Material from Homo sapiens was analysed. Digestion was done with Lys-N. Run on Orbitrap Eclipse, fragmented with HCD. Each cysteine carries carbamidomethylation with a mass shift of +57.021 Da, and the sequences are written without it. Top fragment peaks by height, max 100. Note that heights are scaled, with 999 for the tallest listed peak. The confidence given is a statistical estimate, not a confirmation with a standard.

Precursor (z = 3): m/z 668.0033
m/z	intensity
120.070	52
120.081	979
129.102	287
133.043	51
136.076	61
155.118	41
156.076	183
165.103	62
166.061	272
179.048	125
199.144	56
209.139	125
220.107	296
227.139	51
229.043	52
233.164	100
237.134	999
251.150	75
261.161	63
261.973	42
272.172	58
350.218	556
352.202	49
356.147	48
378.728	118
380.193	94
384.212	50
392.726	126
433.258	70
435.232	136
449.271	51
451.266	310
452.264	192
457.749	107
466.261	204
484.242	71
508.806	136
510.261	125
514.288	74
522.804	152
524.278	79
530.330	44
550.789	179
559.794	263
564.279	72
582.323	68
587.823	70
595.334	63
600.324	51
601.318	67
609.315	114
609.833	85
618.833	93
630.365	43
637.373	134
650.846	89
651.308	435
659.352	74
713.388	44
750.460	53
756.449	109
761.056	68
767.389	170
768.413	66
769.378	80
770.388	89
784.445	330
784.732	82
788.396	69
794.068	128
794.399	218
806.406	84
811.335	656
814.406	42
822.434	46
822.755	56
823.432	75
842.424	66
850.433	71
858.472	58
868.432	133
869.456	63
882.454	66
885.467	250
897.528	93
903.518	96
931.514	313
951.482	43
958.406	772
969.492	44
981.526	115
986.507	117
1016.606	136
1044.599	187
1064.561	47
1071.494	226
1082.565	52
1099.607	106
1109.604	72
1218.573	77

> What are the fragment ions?
272.17 y2 +RP, 435.23 y3 +Y, 564.28 y4 +E, 651.31 y5 +S, 811.34 y6 +C, 958.41 y7 +F, 1071.49 y8 +L, 1218.57 y9 +F, 637.37 b6, 784.45 b7 +F, 392.73 b7++, 931.51 b8 +F, 466.26 b8++, 1044.60 b9 +L, 522.80 b9++, 384.21 b7-NH3++, 457.75 b8-NH3++, 514.29 b9-NH3++, 587.82 b10-NH3++, 756.45 a7, 903.52 a8, 1016.61 a9, 120.08 immonium F, 133.04 immonium C(cam), 136.08 immonium Y

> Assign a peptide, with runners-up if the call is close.
* KRPPSAFFLFCSEYRP (confidence 99%)

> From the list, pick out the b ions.
b6, b7, b8 and b9.

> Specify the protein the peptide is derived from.
High mobility group protein B1 (HMGB1, P09429), residues 96 to 111.